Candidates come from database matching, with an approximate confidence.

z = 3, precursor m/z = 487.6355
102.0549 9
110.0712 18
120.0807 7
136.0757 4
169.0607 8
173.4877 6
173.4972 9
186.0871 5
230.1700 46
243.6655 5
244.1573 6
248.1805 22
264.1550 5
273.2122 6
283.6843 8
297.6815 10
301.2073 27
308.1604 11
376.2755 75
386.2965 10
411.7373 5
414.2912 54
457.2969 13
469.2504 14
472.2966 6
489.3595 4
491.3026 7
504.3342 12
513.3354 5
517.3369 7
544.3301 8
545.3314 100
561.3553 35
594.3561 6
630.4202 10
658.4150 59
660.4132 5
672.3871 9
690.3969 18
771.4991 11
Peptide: [TMT6plex]-AIMLLEGQK[TMT6plex]
Match confidence: confident
Modifications: a TMT 6/10/11-plex tag on the N-terminus and a TMT 6/10/11-plex tag on K9; Elemental formula: C60[13C]8H119N13[15N]2O17S; Error: +0.6 ppm; Backbone bonds with an ion: 8 of 8; Measured neutral mass: 1459.885 Da
Fragment annotation:
102.0549 9 imm E
110.0712 18 n/a
120.0807 7 n/a
136.0757 4 n/a
169.0607 8 n/a
173.4877 6 n/a
173.4972 9 n/a
186.0871 5 int(GQ)
230.1700 46 intact tag
243.6655 5 n/a
244.1573 6 y2-NH3++
248.1805 22 n/a
264.1550 5 n/a
273.2122 6 a1+
283.6843 8 n/a
297.6815 10 n/a
301.2073 27 b1+
308.1604 11 n/a
376.2755 75 y1+
386.2965 10 a2+
411.7373 5 n/a
414.2912 54 b2+
457.2969 13 n/a
469.2504 14 n/a
472.2966 6 n/a
489.3595 4 n/a
491.3026 7 n/a
504.3342 12 y2+
513.3354 5 n/a
517.3369 7 a3+
544.3301 8 y3-NH3+
545.3314 100 b3+
561.3553 35 y3+
594.3561 6 n/a
630.4202 10 a4+
658.4150 59 b4+
660.4132 5 n/a
672.3871 9 y4-H2O+
690.3969 18 y4+
771.4991 11 b5+

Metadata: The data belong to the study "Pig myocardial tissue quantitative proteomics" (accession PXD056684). Material from Sus scrofa domesticus was analysed. Sample details: strain: Large White; material: myocardial tissue. Proteins were digested with trypsin. Instrument: Orbitrap Fusion (fragmentation by HCD).